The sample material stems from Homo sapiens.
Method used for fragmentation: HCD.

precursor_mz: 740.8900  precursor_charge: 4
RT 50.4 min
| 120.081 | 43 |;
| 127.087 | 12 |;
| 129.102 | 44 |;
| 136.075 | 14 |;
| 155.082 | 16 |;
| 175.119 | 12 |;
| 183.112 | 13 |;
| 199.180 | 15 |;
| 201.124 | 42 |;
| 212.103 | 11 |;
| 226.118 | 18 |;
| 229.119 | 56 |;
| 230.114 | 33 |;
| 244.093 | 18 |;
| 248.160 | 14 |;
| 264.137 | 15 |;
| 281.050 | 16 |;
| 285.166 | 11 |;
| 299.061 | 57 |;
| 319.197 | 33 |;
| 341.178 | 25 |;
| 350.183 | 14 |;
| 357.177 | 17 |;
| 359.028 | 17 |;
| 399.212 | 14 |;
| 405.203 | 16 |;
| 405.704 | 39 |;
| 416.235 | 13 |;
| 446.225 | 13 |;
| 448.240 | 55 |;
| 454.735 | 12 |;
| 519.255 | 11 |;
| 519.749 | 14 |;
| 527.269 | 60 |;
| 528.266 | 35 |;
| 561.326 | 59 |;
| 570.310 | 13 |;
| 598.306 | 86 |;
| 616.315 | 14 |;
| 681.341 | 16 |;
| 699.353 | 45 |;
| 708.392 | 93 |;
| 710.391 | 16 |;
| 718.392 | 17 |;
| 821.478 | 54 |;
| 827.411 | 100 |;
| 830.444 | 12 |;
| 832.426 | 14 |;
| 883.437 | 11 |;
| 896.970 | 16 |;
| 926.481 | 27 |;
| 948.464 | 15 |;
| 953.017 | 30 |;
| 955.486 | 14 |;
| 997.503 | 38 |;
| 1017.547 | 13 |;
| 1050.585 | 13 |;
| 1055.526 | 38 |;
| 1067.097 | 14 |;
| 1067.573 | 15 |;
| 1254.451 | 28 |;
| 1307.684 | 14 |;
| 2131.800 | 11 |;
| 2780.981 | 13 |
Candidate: RQNQATQVELDQLKEQTQLFIEATK selected as M+1
Probability: 0.90
Theoretical neutral mass: 2958.5411 Da | Share of listed intensity explained: 77% | Cleavages seen: 17 of 24 | Source protein: CLOCK-interacting pacemaker (CIPC, Q9C0C6) | Residues whose order the peaks leave open: R1-Q2, L10-L13, E15-Q16, T17-Q18, T24-K25
Identified fragments:
248.160	y2+
319.197	y3+
448.240	y4+
561.326	y5+
708.392	y6+
821.478	y7+
1050.585	y9+
1307.684	y11+
718.392	y12++
953.017	y16++
1017.547	y17++
285.166	b2+
399.212	b3+
527.269	b4+
264.137	b4++
598.306	b5+
699.353	b6+
350.183	b6++
827.411	b7+
926.481	b8+
1055.526	b9+
528.266	b9++
955.486	b16++
129.102	y1-H2O+
830.444	y14-NH3++
681.341	b6-H2O+
341.178	b6-H2O++
405.203	b7-H2O++
454.735	b8-H2O++
519.255	b9-H2O++
519.749	b9-NH3++
997.503	b17-NH3++
570.310	a5+
201.124	internal VE-CO
212.103	internal TQ-H2O
229.119	internal VE
230.114	internal TQ
244.093	internal DQ
357.177	internal QVE
120.081	immonium F
405.704	b7-H2O++ isotope